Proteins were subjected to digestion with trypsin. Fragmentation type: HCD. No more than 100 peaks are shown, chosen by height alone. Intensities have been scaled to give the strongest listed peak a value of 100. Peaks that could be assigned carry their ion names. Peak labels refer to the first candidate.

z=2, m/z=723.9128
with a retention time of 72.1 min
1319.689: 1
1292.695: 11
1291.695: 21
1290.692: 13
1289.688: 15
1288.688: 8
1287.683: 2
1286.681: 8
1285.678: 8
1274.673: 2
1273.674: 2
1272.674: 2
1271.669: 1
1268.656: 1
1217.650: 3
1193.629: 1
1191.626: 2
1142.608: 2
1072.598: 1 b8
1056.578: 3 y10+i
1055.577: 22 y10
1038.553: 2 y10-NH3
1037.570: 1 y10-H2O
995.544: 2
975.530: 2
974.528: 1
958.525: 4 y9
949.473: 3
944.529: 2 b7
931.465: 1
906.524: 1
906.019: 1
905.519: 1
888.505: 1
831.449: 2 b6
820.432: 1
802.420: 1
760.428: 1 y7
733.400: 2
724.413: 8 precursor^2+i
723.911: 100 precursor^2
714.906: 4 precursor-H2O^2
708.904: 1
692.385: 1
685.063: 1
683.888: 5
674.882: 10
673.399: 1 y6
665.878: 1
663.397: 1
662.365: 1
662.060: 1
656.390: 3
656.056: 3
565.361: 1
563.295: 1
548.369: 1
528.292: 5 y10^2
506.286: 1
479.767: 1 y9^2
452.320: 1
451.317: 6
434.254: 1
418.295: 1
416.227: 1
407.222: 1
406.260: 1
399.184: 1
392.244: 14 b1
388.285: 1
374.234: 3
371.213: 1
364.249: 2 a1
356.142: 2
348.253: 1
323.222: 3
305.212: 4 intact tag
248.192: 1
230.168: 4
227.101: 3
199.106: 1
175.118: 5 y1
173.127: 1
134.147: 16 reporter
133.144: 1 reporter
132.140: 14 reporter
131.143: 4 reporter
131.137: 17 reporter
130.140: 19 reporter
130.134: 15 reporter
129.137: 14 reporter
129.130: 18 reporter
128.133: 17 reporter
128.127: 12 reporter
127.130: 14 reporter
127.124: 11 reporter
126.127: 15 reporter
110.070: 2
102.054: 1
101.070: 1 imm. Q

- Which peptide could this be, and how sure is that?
  (tmtpro)-SPPTSGLQSLR
Match probability: 99%
Next best: nothing close

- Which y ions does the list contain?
  y1, y6, y7, y9 and y10.